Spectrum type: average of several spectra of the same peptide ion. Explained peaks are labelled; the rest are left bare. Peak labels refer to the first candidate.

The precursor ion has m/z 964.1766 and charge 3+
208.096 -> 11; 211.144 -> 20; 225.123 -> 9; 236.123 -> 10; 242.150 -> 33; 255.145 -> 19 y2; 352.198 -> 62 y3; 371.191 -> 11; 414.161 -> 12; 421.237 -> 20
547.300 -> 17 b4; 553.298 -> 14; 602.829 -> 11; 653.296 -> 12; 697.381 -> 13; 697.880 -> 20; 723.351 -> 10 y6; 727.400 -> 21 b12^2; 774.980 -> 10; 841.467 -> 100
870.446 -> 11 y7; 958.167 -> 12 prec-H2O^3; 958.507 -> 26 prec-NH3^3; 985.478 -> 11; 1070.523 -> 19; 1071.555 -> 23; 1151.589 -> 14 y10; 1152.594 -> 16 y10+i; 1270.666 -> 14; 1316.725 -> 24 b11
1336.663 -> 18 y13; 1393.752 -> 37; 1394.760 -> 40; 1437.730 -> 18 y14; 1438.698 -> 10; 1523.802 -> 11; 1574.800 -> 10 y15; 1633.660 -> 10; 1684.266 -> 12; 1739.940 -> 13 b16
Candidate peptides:
1. RFKDEGPILFIHTGGAPALFAYHPHV [0.90]
Modifications: none; Share of listed intensity explained: 37%; Cleavages seen: 9 of 25; From protein: D-cysteine desulfhydrase (dcyD, P76316); Protein's organism: Escherichia coli

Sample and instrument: Sample origin: Escherichia coli. Which fragmentation method? HCD.